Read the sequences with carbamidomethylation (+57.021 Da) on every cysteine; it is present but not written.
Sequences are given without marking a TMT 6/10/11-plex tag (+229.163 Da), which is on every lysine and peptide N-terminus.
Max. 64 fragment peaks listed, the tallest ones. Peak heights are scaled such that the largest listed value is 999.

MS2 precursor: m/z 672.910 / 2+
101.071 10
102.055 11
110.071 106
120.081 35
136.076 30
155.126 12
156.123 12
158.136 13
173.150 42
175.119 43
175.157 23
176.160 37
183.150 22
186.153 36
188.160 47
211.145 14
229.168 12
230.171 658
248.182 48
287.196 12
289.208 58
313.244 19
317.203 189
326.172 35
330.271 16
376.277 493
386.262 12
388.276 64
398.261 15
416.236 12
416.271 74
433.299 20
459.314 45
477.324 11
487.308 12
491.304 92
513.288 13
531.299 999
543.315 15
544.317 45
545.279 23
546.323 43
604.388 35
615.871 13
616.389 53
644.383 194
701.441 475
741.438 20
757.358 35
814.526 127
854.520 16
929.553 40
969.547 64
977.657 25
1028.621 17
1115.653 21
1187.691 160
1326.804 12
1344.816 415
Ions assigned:
102.055  imm(E)
183.150  internal-LP-28
211.145  internal-LP
230.171  intact tag
326.172  internal-PLD
376.277  y1
491.304  y2
513.288  b3-18
531.299  b3
604.388  y3
616.389  a4
644.383  b4
701.441  y4
741.438  b5
814.526  y5
854.520  b6
969.547  b7
1344.816  prec
Likeliest peptide: TAELPLDK (prob. 0.60) / TAEPLLDK (prob. 0.15) / none of these (prob. 0.25)
The peaks leave doubt about the order of one residue pair.

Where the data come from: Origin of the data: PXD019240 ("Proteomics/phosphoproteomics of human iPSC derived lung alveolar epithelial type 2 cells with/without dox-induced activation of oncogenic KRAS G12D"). The sample derives from Homo sapiens. The sample: strain: iPSC line with NKX2-1 GFP and SFTPC tdTomato reporters; material: iPSC-derived alveolar epithelial type 2 cells; genotype: doxycycline-inducible KRAS G12D in AAVS1; extract: whole proteome; tmt mix: doxycycline vs vehicle. The enzyme used for digestion was trypsin. Instrument = Q Exactive HF-X. Charge deconvolution was applied to those fragments whose charge was readable.